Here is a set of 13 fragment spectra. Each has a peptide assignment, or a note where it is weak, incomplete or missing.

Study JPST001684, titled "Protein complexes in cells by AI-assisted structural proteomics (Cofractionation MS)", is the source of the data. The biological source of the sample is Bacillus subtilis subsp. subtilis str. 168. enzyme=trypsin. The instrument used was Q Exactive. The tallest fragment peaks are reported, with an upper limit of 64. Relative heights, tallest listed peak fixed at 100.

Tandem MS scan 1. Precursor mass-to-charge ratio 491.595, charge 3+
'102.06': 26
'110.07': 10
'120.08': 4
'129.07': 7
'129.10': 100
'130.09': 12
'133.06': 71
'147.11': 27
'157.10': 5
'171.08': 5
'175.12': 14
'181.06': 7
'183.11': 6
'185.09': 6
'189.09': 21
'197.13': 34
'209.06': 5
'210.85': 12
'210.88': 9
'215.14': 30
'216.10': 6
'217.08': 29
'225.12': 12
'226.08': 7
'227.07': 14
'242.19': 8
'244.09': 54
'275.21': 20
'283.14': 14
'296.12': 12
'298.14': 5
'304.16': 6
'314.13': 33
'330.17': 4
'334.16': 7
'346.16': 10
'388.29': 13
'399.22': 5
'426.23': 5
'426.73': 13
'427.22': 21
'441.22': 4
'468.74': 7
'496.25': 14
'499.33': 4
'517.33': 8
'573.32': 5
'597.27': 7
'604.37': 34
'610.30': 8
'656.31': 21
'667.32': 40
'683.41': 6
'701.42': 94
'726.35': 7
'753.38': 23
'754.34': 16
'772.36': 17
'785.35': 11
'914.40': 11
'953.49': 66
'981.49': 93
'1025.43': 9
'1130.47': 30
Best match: ELDRNGSPSEIKK
Posterior probability: 99%
PTMs: none | Chemical formula: C61H105N19O23
Fragment assignments:
147.11 → y1
275.21 → y2
388.29 → y3
517.33 → y4
604.37 → y5
701.42 → y6
772.36 → b7
129.10 → y1-H2O
130.09 → y1-NH3
499.33 → y4-H2O
683.41 → y6-H2O
225.12 → b2-H2O
496.25 → b4-H2O
610.30 → b5-H2O
667.32 → b6-H2O
334.16 → b6-H2O++
754.34 → b7-H2O
102.06 → a1
215.14 → a2
330.17 → a3
296.12 → internal PSE-H2O
314.13 → internal PSE
427.22 → internal PSEI

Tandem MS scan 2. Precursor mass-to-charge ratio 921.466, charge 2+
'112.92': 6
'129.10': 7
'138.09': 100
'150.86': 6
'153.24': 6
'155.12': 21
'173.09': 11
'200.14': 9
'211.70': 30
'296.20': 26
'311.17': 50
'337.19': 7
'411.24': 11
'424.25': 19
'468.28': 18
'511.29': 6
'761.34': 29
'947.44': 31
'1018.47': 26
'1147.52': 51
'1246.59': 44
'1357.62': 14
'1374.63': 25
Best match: KGYGYNVDYLLSFFR
Posterior probability: 60%
Next best: something unlisted (40%)
Fragment assignments: no ion series assigned

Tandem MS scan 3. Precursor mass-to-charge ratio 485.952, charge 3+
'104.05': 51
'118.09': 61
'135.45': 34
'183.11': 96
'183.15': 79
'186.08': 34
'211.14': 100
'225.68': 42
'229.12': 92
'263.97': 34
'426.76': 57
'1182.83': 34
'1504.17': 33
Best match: RKPM(ox)IIPIIMEV
Posterior probability: 60%
Next best: something unlisted (40%)
Fragment assignments:
118.09 → y1
426.76 → b7++
229.12 → y2-H2O
104.05 → immonium M

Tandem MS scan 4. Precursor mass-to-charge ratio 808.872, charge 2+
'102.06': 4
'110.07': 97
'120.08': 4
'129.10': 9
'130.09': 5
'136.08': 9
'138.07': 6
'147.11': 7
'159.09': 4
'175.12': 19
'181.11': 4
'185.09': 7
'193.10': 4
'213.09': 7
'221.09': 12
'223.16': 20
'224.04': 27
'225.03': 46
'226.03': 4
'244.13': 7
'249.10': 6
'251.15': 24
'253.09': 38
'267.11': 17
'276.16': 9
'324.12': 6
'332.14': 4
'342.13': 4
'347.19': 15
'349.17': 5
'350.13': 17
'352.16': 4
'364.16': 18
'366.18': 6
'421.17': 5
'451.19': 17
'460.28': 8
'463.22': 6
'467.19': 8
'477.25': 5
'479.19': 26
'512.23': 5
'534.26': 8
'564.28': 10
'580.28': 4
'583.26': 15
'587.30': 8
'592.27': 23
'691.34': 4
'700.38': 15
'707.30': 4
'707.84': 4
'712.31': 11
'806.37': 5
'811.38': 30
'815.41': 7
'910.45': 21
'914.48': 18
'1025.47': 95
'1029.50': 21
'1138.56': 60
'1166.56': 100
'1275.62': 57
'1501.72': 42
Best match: DPEHIDVVEAYC[+71.0371]R
Posterior probability: 90%
Fragment assignments:
175.12 → y1
349.17 → y2
512.23 → y3
583.26 → y4
712.31 → y5
811.38 → y6
910.45 → y7
1025.47 → y8
1138.56 → y9
1275.62 → y10
1501.72 → y12
213.09 → b2
342.13 → b3
479.19 → b4
592.27 → b5
707.30 → b6
806.37 → b7
332.14 → y2-NH3
324.12 → b3-H2O
185.09 → a2
451.19 → a4
564.28 → a5
223.16 → internal HI-CO
249.10 → internal EH-H2O
251.15 → internal HI
267.11 → internal EH
364.16 → internal PEH
366.18 → internal HID
463.22 → internal VEAY
477.25 → internal PEHI
691.34 → internal PEHIDV
102.06 → immonium E
110.07 → immonium H
136.08 → immonium Y

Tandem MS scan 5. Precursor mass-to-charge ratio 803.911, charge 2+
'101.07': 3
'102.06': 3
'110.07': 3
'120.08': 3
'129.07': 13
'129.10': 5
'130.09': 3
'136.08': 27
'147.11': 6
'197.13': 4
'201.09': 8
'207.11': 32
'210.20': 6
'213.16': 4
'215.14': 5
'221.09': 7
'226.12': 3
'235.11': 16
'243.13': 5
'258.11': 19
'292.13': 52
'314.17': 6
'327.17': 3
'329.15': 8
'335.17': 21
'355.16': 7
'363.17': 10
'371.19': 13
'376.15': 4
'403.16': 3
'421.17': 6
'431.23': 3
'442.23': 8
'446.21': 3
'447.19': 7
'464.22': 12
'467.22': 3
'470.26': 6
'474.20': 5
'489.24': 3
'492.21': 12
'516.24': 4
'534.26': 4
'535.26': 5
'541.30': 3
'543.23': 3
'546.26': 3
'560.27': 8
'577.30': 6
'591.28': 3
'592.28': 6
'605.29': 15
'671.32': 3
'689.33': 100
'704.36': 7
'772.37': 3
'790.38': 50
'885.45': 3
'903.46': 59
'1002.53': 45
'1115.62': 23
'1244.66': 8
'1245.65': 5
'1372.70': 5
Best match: AYGAELVLTPGAEGMK
Posterior probability: 99%
PTMs: none | Chemical formula: C71H115N17O23S
Fragment assignments:
147.11 → y1
335.17 → y3
464.22 → y4
535.26 → y5
592.28 → y6
689.33 → y7
790.38 → y8
903.46 → y9
1002.53 → y10
1115.62 → y11
1244.66 → y12
235.11 → b2
292.13 → b3
363.17 → b4
492.21 → b5
605.29 → b6
704.36 → b7
129.10 → y1-H2O
130.09 → y1-NH3
446.21 → y4-H2O
447.19 → y4-NH3
671.32 → y7-H2O
772.37 → y8-H2O
885.45 → y9-H2O
474.20 → b5-H2O
207.11 → a2
577.30 → a6
101.07 → internal GA-CO
129.07 → internal GA
197.13 → internal LT-H2O
201.09 → internal AE
213.16 → internal LV
215.14 → internal LT
221.09 → internal YG
226.12 → internal PGA
243.13 → internal EL
258.11 → internal GAE
314.17 → internal AEL
327.17 → internal TPGA
355.16 → internal PGAE
371.19 → internal GAEL
421.17 → internal YGAE
543.23 → internal PGAEGM
102.06 → immonium E
136.08 → immonium Y

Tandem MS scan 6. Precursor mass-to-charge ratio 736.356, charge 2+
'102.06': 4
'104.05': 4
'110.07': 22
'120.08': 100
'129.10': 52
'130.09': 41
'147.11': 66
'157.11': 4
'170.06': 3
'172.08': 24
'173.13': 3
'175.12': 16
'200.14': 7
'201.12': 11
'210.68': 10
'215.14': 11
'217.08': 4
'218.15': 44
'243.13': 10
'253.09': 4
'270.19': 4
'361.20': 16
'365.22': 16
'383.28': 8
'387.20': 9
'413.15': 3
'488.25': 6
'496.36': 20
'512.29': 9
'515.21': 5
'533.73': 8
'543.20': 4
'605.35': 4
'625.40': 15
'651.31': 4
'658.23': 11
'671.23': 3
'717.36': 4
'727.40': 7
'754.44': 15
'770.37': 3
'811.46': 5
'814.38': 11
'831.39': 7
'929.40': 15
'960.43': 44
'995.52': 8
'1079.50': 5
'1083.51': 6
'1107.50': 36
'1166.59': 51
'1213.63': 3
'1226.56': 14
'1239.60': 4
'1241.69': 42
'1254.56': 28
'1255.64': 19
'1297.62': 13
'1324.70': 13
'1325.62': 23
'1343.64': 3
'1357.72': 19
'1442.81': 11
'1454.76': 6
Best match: SETREVEEFFAK
Posterior probability: 99%
PTMs: none | Chemical formula: C65H98N16O23
Fragment assignments:
147.11 → y1
218.15 → y2
365.22 → y3
512.29 → y4
770.37 → y6
1255.64 → y10
217.08 → b2
831.39 → b7
960.43 → b8
1107.50 → b9
1254.56 → b10
129.10 → y1-H2O
130.09 → y1-NH3
200.14 → y2-H2O
201.12 → y2-NH3
1079.50 → a9
1226.56 → a10
387.20 → internal ETR
102.06 → immonium E
120.08 → immonium F

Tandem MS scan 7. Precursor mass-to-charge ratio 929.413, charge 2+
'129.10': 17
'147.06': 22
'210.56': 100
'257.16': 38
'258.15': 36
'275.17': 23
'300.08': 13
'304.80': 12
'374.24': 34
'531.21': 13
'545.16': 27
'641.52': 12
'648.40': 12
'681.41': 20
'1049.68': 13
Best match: DDC[+71.0371]GTQAYHDHGIVQK
Posterior probability: 60%
Next best: something unlisted (40%)
Fragment assignments:
275.17 → y2
374.24 → y3
681.41 → y6
129.10 → y1-H2O
257.16 → y2-H2O
258.15 → y2-NH3
545.16 → b5-H2O

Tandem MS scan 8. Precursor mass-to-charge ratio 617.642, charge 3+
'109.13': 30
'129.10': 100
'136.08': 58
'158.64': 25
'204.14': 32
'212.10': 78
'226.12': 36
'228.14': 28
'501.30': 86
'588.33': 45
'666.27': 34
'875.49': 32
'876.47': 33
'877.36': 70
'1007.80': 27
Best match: DKYGSDPNVSTVSPTVGK
Posterior probability: 90%
PTMs: none | Chemical formula: C79H127N21O30
Fragment assignments:
204.14 → y2
501.30 → y5
588.33 → y6
875.49 → y9
666.27 → b6
877.36 → b8
129.10 → y1-H2O
226.12 → b2-H2O
212.10 → internal PN
136.08 → immonium Y

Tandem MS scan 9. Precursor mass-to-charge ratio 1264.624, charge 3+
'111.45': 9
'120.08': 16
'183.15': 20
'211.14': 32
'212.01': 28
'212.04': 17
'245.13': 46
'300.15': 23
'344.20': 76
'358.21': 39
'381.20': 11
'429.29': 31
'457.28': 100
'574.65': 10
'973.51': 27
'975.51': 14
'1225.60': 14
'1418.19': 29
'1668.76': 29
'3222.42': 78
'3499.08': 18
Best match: IPFVISC[+71.0371]QGQEAAQVGAAFALDREMDYVLPYYR
Posterior probability: 60%
Next best: something unlisted (40%)
Fragment assignments:
973.51 → y7
211.14 → b2
358.21 → b3
457.28 → b4
183.15 → a2
429.29 → a4
300.15 → internal ALD
344.20 → internal PFV
120.08 → immonium F

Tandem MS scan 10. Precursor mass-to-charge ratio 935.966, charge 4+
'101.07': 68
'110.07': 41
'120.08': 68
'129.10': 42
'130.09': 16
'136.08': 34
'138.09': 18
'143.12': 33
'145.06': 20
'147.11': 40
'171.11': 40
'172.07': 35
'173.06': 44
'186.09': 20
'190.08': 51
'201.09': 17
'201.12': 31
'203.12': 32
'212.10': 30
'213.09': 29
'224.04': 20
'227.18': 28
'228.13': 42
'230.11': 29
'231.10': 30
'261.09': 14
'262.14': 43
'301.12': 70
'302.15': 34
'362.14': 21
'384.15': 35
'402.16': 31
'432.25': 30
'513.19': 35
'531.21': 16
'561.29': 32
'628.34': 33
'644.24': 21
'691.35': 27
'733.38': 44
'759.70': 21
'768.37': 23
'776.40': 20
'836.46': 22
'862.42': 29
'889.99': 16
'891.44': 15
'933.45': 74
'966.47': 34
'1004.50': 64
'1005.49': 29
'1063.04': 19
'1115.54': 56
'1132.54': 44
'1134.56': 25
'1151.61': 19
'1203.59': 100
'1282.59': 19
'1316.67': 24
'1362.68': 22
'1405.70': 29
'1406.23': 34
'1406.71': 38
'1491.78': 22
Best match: DGQTEMVAVSGGFVEVRPDHVTILAQAAETAEGIDK
Posterior probability: 90%
PTMs: none | Chemical formula: C160H258N44O57S
Fragment assignments:
147.11 → y1
262.14 → y2
432.25 → y4
561.29 → y5
733.38 → y7
862.42 → y8
933.45 → y9
1004.50 → y10
1132.54 → y11
1203.59 → y12
1316.67 → y13
173.06 → b2
301.12 → b3
402.16 → b4
531.21 → b5
129.10 → y1-H2O
130.09 → y1-NH3
1115.54 → y11-NH3
384.15 → b4-H2O
513.19 → b5-H2O
644.24 → b6-H2O
145.06 → a2
143.12 → internal VA-CO
171.11 → internal VA
186.09 → internal GQ
201.09 → internal AE
201.12 → internal VT
212.10 → internal QT-H2O
213.09 → internal PD
227.18 → internal IL
230.11 → internal QT
231.10 → internal TE
261.09 → internal EM
302.15 → internal MVA
362.14 → internal TEM
101.07 → immonium Q
110.07 → immonium H
120.08 → immonium F

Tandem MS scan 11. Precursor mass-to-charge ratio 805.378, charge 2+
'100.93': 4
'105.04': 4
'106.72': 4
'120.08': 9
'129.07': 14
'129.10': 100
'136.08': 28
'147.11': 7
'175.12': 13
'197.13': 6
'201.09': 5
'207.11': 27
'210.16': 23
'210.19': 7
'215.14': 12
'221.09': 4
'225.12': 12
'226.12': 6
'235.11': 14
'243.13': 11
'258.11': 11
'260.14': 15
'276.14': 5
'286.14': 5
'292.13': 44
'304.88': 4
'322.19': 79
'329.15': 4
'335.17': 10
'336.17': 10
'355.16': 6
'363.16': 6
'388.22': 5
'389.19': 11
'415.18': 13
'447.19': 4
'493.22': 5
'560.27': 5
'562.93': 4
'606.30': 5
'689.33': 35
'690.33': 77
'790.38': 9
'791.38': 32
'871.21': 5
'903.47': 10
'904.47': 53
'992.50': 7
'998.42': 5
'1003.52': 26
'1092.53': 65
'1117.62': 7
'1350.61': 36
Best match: MKEEPQWMLDFR
Posterior probability: 90%
PTMs: none | Chemical formula: C72H108N18O20S2
Fragment assignments:
175.12 → y1
322.19 → y2
1092.53 → y8
1350.61 → y10
260.14 → b2
389.19 → b3
363.16 → b6-H2O++
120.08 → immonium F

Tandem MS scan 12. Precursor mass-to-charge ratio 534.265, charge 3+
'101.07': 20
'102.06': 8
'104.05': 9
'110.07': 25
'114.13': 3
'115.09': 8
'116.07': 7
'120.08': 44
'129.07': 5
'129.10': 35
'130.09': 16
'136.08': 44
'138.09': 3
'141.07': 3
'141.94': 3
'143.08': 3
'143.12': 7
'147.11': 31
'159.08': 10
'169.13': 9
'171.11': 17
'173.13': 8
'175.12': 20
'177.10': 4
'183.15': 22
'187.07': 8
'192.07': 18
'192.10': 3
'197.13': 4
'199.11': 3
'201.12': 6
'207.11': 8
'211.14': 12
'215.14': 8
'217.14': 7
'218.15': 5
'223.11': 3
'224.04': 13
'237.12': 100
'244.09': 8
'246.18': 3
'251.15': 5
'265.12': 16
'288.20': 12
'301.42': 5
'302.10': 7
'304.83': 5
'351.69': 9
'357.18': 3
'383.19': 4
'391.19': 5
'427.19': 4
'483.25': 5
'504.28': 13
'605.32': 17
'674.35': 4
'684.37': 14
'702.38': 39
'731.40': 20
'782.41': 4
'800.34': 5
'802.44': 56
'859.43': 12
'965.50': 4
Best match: AANELGEDVPTISER
Posterior probability: 99%
PTMs: none | Chemical formula: C66H109N19O27
Fragment assignments:
175.12 → y1
391.19 → y3
504.28 → y4
605.32 → y5
702.38 → y6
351.69 → y6++
143.08 → b2
800.34 → b8
684.37 → y6-H2O
115.09 → a2
102.06 → immonium E

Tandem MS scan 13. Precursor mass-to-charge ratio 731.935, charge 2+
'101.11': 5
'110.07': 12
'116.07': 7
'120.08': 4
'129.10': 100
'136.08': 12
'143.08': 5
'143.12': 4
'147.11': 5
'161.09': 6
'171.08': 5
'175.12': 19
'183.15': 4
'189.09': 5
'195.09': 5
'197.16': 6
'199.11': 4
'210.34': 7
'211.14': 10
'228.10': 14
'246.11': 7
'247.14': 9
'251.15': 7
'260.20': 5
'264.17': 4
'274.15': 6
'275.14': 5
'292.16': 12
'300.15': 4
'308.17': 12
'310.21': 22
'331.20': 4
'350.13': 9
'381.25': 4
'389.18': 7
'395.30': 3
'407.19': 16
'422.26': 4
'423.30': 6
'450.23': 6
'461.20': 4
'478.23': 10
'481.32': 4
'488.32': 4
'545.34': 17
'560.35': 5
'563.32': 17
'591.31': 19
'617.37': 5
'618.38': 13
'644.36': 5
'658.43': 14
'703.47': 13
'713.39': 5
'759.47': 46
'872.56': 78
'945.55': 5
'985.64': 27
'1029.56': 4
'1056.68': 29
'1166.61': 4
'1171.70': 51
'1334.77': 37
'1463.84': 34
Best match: KYDAIITLGTVIR
Posterior probability: 99%
PTMs: none | Chemical formula: C67H115N17O19
Fragment assignments:
175.12 → y1
488.32 → y4
545.34 → y5
658.43 → y6
759.47 → y7
872.56 → y8
985.64 → y9
1056.68 → y10
1171.70 → y11
1334.77 → y12
292.16 → b2
407.19 → b3
478.23 → b4
591.31 → b5
274.15 → b2-H2O
275.14 → b2-NH3
389.18 → b3-H2O
461.20 → b4-NH3
101.11 → a1
264.17 → a2
563.32 → a5
300.15 → internal DAI
350.13 → internal YDA
136.08 → immonium Y